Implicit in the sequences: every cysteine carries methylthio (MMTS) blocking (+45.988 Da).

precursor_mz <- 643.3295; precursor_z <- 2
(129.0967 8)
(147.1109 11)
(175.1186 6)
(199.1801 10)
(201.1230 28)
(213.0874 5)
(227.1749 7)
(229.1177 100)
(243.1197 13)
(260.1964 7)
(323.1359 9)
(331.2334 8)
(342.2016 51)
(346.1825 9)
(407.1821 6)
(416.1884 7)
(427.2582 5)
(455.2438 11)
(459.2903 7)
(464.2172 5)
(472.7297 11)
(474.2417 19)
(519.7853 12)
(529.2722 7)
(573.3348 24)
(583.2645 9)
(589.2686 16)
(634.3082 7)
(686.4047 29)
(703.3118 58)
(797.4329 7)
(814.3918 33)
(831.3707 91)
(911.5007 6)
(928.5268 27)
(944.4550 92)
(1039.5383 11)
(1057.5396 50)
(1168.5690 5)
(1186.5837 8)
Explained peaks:
175.1186 → y1+
199.1801 → internal-IL-CO
201.1230 → a2+
227.1749 → internal-IL
229.1177 → b2+
342.2016 → b3+
346.1825 → y3+
407.1821 → y7-H2O++
416.1884 → y7++
464.2172 → y8-NH3++
472.7297 → y8++
474.2417 → y4+
529.2722 → y9++
589.2686 → y5+
703.3118 → y6+
831.3707 → y7+
944.4550 → y8+
1057.5396 → y9+
1168.5690 → y10-H2O+
1186.5837 → y10+
Match: VEILQNDQGNR
Certainty: near certain
Next best: none
Elemental formula: C52H88N18O20
Monoisotopic mass: 1284.6422 Da
Precursor mass error: +1.7 ppm
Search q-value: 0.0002

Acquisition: Taxon: Paramecium triaurelia. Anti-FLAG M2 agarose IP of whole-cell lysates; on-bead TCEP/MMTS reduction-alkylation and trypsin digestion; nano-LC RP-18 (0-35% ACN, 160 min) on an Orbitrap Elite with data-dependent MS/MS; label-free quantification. The sample: strain: 51; material: whole cells; time: about 1.5 h before onset of autogamy; extract: anti-FLAG immunoprecipitation. Digestion was done with trypsin. These spectra were measured on LTQ Orbitrap Elite.